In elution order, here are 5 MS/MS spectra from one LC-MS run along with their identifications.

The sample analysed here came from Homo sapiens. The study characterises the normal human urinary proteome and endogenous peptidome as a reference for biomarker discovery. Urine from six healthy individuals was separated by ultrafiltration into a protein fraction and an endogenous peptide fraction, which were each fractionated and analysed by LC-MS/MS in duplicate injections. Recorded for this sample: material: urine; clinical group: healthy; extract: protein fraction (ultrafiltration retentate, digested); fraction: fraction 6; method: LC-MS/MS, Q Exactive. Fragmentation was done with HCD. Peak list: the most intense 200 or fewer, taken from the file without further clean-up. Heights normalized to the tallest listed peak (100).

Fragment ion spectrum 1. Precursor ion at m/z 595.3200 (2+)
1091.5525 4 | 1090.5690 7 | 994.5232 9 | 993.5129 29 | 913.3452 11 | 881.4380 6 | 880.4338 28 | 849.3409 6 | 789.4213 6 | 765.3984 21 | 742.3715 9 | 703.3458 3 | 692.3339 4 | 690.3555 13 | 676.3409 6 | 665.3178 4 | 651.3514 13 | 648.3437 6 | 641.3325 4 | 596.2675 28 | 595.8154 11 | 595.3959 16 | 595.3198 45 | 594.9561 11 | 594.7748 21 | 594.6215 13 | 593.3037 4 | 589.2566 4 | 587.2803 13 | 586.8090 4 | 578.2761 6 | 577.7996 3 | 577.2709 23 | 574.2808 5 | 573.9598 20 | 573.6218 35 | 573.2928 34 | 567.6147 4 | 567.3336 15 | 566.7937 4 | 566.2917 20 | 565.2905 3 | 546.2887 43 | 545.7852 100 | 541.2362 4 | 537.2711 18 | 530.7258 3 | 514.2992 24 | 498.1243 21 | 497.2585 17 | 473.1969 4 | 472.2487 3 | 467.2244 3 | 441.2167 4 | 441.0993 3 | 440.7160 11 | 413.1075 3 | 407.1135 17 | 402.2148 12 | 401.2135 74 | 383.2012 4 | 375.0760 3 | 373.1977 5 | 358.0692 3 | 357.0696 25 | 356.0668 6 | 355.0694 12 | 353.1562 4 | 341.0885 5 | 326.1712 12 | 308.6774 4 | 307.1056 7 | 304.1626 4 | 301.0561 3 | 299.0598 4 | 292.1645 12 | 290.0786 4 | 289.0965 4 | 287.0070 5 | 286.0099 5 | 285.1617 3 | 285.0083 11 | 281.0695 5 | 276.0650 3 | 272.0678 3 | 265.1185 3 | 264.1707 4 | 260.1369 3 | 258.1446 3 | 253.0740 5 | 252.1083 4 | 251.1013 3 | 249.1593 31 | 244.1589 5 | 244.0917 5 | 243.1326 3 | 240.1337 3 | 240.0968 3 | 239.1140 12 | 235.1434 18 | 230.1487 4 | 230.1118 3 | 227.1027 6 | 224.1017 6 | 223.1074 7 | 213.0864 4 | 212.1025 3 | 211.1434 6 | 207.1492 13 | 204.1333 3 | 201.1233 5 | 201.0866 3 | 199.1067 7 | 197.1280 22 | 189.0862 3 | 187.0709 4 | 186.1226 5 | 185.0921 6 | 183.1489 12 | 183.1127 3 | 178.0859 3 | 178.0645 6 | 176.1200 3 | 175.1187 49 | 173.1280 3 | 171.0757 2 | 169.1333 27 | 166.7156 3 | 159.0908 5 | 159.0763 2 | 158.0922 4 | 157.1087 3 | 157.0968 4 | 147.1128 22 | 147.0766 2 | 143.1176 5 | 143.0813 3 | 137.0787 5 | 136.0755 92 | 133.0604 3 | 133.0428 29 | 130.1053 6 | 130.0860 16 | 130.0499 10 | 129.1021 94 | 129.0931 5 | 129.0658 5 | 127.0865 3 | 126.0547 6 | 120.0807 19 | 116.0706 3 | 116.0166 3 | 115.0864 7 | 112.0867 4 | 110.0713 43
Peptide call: VPLDNHIPER
Confidence: near certain
Assigned peaks:
ion	m/z
imm. H	110.0713
imm. R-17	112.0867
y1-18	157.1087
y1-17	158.0922
a2	169.1333
y1	175.1187
y1+i	176.1200
b2	197.1280
y2	304.1626
internal PLD	326.1712
y6^2	383.2012
y3	401.2135
y3+i	402.2148
y7^2	440.7160
y7^2+i	441.2167
y8^2	497.2585
y4	514.2992
y9-17^2	537.2711
y9^2	545.7852
y9^2+i	546.2887
internal PLDNH	577.2709
internal PLDNH+i	578.2761
parent-17^2	586.8090
parent^2	595.3198
a6	648.3437
y5	651.3514
b6	676.3409
internal PLDNHI	690.3555
y6	765.3984
b7	789.4213
y7	880.4338
y7+i	881.4380
y8	993.5129
y8+i	994.5232
y9	1090.5690

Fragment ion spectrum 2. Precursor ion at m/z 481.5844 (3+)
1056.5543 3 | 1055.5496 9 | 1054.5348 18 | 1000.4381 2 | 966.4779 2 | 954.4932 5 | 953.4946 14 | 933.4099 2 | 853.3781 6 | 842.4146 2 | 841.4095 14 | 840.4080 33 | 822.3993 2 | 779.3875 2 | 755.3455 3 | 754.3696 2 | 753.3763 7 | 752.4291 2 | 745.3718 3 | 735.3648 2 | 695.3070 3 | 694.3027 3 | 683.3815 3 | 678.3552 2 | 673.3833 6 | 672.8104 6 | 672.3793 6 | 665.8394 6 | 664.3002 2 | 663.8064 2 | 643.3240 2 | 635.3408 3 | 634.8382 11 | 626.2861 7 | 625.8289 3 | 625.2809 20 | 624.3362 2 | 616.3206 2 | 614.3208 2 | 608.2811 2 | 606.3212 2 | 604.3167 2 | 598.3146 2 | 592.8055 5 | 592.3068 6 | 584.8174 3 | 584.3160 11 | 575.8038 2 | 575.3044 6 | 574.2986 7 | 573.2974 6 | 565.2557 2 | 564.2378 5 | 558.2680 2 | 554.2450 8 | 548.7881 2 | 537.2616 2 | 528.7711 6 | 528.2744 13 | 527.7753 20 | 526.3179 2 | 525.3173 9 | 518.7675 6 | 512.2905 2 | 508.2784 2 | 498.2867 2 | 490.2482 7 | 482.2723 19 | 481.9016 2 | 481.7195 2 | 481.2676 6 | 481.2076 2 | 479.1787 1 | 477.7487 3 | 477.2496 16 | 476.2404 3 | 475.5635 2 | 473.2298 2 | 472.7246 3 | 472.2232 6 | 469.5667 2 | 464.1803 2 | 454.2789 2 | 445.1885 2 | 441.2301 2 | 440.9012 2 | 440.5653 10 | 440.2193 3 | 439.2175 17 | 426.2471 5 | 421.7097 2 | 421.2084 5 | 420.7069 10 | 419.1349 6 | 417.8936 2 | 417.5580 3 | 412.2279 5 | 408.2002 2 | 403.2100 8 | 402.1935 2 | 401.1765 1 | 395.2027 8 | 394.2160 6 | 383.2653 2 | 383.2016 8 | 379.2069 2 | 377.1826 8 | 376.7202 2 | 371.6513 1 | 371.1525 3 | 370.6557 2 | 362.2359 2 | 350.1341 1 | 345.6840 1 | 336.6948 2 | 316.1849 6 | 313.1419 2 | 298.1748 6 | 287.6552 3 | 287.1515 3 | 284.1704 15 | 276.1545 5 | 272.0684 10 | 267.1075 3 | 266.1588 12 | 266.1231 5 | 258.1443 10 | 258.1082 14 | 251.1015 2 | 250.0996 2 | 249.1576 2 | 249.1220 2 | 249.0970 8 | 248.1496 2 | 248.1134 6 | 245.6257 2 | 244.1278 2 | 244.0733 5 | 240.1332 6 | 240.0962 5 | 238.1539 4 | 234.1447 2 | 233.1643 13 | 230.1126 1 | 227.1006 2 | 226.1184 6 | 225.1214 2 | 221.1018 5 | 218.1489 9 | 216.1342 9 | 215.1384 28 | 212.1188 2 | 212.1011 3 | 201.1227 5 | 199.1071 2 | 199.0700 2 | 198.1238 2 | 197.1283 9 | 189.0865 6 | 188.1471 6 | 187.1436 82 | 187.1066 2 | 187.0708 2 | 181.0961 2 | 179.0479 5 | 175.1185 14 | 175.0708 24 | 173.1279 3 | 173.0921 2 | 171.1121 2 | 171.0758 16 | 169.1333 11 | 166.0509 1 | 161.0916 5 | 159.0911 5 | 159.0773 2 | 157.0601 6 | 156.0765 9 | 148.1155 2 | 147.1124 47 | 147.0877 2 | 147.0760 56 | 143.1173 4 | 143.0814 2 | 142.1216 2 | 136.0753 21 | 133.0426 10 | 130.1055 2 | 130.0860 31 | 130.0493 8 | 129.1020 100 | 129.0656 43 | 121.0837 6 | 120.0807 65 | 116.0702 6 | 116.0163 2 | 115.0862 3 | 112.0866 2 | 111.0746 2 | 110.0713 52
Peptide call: SSTLTLSKADYEK
Confidence: near certain
Assigned peaks:
ion	m/z
y1-18	129.1020
y1-17	130.0860
y1-18+i	130.1055
imm. Y	136.0753
a2	147.0760
y1	147.1124
y1+i	148.1155
b2-18	157.0601
b2	175.0708
b3-18	258.1082
y2-18	258.1443
y2	276.1545
internal TLT-18	298.1748
y5^2	313.1419
internal TLT	316.1849
internal ADY	350.1341
y7^2	420.7069
y3-18	421.2084
y3	439.2175
y3+i	440.2193
y8^2	477.2496
y8^2+i	477.7487
internal ADYE	479.1787
b5	490.2482
y9-18^2	518.7675
y9^2	527.7753
y9^2+i	528.2744
y9^2+2i	528.7711
y4	554.2450
y10^2	584.3160
y10^2+i	584.8174
y5	625.2809
y11-18^2	625.8289
y5+i	626.2861
y11^2	634.8382
y11^2+i	635.3408
y12^2	678.3552
y6-18	735.3648
y6	753.3763
y7-18	822.3993
y7	840.4080
y7+i	841.4095
y7+2i	842.4146
y8	953.4946
y8+i	954.4932
y9	1054.5348

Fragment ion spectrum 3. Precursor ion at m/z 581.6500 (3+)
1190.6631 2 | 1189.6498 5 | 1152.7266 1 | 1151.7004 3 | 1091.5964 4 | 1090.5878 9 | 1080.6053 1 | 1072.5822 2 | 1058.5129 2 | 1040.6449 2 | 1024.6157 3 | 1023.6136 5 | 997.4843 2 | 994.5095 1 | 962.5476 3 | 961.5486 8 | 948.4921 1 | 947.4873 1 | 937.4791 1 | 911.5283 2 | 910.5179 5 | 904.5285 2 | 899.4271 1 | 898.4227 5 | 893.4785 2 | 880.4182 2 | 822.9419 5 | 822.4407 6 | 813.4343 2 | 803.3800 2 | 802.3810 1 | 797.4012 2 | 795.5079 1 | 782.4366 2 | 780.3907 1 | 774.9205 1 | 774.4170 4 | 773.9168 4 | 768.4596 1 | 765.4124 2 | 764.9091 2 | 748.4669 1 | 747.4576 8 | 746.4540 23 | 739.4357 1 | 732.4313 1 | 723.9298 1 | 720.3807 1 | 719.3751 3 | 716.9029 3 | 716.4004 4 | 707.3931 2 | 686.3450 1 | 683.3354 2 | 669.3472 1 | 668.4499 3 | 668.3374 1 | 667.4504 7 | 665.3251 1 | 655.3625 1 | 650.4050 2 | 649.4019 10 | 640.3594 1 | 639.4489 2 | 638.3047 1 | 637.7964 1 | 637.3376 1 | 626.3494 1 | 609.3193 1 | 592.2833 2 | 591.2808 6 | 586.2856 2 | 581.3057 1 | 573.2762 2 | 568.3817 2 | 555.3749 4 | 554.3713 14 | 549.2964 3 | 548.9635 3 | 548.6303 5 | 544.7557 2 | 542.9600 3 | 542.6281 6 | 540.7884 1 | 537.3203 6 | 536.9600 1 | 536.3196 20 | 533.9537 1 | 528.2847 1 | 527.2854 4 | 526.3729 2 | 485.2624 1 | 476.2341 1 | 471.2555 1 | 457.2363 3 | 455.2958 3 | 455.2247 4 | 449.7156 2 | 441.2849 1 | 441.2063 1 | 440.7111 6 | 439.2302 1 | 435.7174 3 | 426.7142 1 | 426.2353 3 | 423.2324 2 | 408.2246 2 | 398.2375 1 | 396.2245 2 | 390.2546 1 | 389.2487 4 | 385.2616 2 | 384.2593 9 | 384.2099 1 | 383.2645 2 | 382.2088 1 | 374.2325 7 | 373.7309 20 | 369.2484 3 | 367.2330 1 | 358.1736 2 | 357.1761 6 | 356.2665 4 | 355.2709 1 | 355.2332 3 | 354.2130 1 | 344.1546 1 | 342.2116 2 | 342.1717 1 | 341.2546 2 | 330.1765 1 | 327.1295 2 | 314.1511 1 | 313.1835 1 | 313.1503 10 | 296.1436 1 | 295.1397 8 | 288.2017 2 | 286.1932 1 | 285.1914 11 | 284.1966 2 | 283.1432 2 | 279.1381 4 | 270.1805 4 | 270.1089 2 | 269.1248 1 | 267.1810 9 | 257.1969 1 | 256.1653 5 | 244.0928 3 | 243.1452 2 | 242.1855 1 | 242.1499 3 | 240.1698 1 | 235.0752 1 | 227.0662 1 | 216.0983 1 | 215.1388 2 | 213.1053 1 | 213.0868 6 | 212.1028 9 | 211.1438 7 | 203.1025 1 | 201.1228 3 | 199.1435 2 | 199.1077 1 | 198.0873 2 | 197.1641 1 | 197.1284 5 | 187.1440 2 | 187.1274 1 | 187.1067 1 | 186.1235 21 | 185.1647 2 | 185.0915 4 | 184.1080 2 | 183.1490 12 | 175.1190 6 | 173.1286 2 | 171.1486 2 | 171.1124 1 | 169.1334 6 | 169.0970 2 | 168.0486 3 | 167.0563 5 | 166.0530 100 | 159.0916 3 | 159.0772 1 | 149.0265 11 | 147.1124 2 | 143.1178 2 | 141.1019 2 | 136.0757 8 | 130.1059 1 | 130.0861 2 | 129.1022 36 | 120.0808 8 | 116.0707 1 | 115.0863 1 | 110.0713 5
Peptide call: VPDGGKVEGGTPLFTLR
Confidence: very likely
Assigned peaks:
ion	m/z
imm. F	120.0808
a2	169.1334
y1	175.1190
y3-18^2	186.1235
b2	197.1284
internal GGT-18	198.0873
internal GGT	216.0983
internal GGK	243.1452
internal EGG	244.0928
internal PDG	270.1089
internal GKV	285.1914
internal GKV+i	286.1932
y2	288.2017
internal GGTP	313.1503
internal GGTP+i	314.1511
internal PDGG	327.1295
internal GGKV	342.2116
internal DGGK	358.1736
y6^2	373.7309
y6^2+i	374.2325
y3	389.2487
y3+i	390.2546
internal PDGGK	455.2247
y4	536.3196
y4+i	537.3203
y16^3	548.6303
y16^3+i	548.9635
y16^3+2i	549.2964
y5	649.4019
y5+i	650.4050
y14-18^2	707.3931
y14^2	716.4004
y14^2+i	716.9029
b15-18^2	719.3751
y6	746.4540
y6+i	747.4576
y6+2i	748.4669
y15-18^2	764.9091
y15-18^2+i	765.4124
y15^2	773.9168
y15^2+i	774.4170
y15^2+2i	774.9205
y16-18^2	813.4343
y16^2	822.4407
y16^2+i	822.9419
y8	904.5285
y9	961.5486
y9+i	962.5476
b11	997.4843
y10-18	1072.5822
y10	1090.5878
y10+i	1091.5964
y11	1189.6498
y11+i	1190.6631

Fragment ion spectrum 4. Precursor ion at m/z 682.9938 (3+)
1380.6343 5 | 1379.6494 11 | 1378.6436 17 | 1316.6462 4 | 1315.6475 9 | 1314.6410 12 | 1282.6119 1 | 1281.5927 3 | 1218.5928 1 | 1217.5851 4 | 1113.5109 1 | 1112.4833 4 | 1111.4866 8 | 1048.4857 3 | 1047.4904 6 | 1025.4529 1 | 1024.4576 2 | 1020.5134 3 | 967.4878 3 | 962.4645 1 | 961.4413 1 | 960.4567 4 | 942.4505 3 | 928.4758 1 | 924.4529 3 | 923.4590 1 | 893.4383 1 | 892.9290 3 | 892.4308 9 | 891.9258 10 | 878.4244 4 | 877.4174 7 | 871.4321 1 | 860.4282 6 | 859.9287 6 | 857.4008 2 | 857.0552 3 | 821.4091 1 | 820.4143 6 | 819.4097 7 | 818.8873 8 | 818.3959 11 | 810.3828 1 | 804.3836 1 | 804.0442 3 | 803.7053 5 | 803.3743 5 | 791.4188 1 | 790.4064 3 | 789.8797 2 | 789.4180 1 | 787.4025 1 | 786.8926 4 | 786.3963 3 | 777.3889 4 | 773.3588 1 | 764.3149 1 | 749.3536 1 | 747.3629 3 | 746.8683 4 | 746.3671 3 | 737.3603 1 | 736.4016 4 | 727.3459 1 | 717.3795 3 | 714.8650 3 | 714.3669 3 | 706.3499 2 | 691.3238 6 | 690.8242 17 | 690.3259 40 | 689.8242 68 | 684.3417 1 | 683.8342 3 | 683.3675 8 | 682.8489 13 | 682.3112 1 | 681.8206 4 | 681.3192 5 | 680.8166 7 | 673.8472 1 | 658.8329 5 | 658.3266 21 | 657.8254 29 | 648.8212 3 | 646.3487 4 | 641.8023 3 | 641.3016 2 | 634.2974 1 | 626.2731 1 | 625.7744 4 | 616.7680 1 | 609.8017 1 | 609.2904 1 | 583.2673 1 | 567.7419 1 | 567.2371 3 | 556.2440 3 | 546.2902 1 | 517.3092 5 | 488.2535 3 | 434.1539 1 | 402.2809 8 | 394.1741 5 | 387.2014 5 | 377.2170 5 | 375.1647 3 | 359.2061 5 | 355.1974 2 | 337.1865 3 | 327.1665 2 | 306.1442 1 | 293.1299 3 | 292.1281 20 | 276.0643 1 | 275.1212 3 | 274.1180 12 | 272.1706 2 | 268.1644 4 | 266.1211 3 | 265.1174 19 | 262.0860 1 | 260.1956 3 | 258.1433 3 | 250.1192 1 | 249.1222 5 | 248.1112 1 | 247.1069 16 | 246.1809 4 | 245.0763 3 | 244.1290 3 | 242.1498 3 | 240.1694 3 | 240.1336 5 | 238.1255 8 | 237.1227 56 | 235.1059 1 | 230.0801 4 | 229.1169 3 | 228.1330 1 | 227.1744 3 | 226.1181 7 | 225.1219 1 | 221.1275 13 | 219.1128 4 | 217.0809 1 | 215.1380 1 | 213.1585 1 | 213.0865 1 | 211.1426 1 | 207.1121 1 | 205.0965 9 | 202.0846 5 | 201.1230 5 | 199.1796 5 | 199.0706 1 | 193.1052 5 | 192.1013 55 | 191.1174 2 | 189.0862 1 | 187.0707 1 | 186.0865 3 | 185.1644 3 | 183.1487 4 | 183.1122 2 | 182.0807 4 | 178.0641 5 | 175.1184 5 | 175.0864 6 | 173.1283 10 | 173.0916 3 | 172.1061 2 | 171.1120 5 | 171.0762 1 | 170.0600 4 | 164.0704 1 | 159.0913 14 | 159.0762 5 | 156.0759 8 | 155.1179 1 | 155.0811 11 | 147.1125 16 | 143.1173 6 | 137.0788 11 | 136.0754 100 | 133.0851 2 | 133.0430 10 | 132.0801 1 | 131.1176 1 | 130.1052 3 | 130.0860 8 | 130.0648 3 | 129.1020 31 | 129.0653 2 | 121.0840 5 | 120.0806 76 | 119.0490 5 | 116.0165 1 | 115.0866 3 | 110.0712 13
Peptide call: YTFGSLPGLSM(+15.99)C(+57.02)AEDRVK
Confidence: near certain
Assigned peaks:
ion	m/z
imm. F	120.0806
imm. F+i	121.0840
y1-18	129.1020
y1-17	130.0860
y1-18+i	130.1052
imm. C(cam)	133.0430
imm. Y	136.0754
imm. Y+i	137.0788
internal GL-28	143.1173
y1	147.1125
internal PG	155.0811
internal GL	171.1120
internal SL-28	173.1283
internal SL-18	183.1122
internal LP-28	183.1487
internal SL	201.1230
internal FG	205.0965
internal LP	211.1426
internal ED-28	217.0809
internal TF-28	221.1275
a2	237.1227
a2+i	238.1255
internal GSL-18	240.1336
internal ED	245.0763
y2	246.1809
b2-18	247.1069
b2-18+i	248.1112
internal TF	249.1222
internal GSL	258.1433
b2	265.1174
b2+i	266.1211
internal LPG	268.1644
internal FGS-18	274.1180
internal FGS-18+i	275.1212
internal FGS	292.1281
internal FGS+i	293.1299
internal TFG	306.1442
internal GSLP	355.1974
b3-18	394.1741
y3	402.2809
y4	517.3092
b5	556.2440
y11^2	641.3016
y5	646.3487
y12-64^2	657.8254
y12-64^2+i	658.3266
y12-64^2+2i	658.8329
y12-18^2	680.8166
y12-18^2+i	681.3192
y12-18^2+2i	681.8206
y12^2	689.8242
y12^2+i	690.3259
y12^2+2i	690.8242
y12^2+3i	691.3238
y13-64^2	714.3669
y13-64^2+i	714.8650
y13-18^2	737.3603
y13^2	746.3671
y13^2+i	746.8683
y15-64^2	786.3963
y15-64^2+i	786.8926
y14^2	789.8797
y15^2	818.3959
y16-64^2	859.9287
y16-64^2+i	860.4282
y7	877.4174
y7+i	878.4244
y16^2	891.9258
y16^2+i	892.4308
y16^2+2i	892.9290
y16^2+3i	893.4383
y17^2	942.4505
y8-64	960.4567
y8	1024.4576
y8+i	1025.4529
y9-64	1047.4904
y9-64+i	1048.4857
y9	1111.4866
y9+i	1112.4833
y11-64	1217.5851
y11-64+i	1218.5928
y11	1281.5927
y12-64	1314.6410
y12-64+i	1315.6475
y12-64+2i	1316.6462
y12	1378.6436
y12+i	1379.6494

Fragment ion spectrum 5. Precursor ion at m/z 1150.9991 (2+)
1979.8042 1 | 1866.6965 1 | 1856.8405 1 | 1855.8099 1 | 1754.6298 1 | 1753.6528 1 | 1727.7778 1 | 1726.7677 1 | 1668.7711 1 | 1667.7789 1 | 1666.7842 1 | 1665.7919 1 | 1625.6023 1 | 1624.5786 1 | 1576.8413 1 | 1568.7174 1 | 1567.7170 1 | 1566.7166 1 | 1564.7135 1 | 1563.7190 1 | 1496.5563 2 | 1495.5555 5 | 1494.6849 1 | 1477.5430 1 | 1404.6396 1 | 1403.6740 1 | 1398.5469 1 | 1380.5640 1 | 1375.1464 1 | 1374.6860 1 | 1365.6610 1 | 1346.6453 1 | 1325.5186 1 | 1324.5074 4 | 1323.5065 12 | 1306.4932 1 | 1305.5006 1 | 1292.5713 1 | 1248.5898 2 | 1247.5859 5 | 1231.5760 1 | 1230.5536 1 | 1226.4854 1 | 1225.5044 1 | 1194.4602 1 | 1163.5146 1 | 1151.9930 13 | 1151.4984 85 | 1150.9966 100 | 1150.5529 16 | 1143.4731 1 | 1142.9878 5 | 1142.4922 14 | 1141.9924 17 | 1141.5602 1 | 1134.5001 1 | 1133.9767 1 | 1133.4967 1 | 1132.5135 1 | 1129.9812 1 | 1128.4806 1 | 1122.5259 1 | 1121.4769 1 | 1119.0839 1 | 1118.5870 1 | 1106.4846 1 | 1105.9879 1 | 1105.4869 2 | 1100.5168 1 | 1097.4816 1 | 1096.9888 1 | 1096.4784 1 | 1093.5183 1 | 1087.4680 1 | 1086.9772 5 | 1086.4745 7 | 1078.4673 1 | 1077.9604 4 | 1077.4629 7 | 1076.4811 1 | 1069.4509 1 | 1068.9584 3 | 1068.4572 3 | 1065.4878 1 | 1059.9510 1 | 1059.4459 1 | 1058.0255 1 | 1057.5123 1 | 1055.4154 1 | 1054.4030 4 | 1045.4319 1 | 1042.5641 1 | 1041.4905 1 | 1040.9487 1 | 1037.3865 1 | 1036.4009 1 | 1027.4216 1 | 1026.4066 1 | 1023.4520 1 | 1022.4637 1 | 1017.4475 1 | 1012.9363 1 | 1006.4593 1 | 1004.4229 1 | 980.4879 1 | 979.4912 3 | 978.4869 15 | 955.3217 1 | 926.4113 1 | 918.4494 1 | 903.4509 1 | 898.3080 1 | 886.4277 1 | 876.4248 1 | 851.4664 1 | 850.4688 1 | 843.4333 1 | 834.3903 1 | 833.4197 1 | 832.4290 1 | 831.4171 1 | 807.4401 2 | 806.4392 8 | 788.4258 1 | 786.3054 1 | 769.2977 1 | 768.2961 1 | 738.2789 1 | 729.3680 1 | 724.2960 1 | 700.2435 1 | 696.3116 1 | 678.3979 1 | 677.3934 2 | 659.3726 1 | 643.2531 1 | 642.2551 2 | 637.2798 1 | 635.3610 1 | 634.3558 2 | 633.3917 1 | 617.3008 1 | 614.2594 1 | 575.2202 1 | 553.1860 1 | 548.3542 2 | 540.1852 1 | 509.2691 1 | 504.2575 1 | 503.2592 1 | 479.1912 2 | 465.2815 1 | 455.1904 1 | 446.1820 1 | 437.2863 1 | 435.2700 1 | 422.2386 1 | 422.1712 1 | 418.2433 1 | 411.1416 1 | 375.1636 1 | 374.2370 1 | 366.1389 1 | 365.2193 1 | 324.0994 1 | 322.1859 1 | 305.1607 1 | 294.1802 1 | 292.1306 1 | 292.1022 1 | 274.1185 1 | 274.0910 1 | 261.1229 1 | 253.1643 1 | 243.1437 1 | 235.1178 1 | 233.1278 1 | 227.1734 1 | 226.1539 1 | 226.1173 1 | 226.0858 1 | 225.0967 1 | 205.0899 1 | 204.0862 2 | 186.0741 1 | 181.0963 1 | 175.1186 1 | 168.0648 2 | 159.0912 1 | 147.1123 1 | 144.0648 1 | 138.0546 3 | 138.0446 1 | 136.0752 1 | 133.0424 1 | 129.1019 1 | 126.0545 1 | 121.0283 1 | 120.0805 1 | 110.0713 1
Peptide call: EC(+57.02)REYC(+57.02)GVPGDGDEELLRF
Confidence: near certain
Assigned peaks:
ion	m/z
imm. F	120.0805
imm. C(cam)	133.0424
imm. Y	136.0752
internal LL	227.1734
y2-17	305.1607
y2	322.1859
internal YC(+57.02)	324.0994
y3-17	418.2433
y3	435.2700
b3	446.1820
y4	548.3542
b4	575.2202
y5	677.3934
y5+i	678.3979
b5	738.2789
y6-18	788.4258
y6	806.4392
y6+i	807.4401
b6	898.3080
y7-18	903.4509
y8	978.4869
y8+i	979.4912
y8+2i	980.4879
y17^2	1006.4593
a8	1026.4066
b8-18	1036.4009
b8-17	1037.3865
b8	1054.4030
b8+i	1055.4154
b18-18^2	1059.4459
b18-18^2+i	1059.9510
b18^2	1068.4572
b18^2+i	1068.9584
b18^2+2i	1069.4509
y9-17	1076.4811
y18-18^2	1077.4629
y18-18^2+i	1077.9604
y18-18^2+2i	1078.4673
y18^2	1086.4745
y18^2+i	1086.9772
y9	1093.5183
y10-18	1132.5135
y10-17	1133.4967
y10-17+i	1134.5001
parent-18^2	1141.9924
parent-18^2+i	1142.4922
parent-18^2+2i	1142.9878
parent^2	1150.9966
parent^2+i	1151.4984
parent^2+2i	1151.9930
y11-17	1230.5536
y11	1247.5859
y11+i	1248.5898
b11-18	1305.5006
b11-18+i	1306.4932
b11	1323.5065
b11+i	1324.5074
b11+2i	1325.5186
y12	1346.6453
y13	1403.6740
b13-18	1477.5430
b13	1495.5555
b13+i	1496.5563
y14	1563.7190
y14+i	1564.7135
y15	1726.7677
y15+i	1727.7778
b15	1753.6528
y16	1855.8099
b17	1979.8042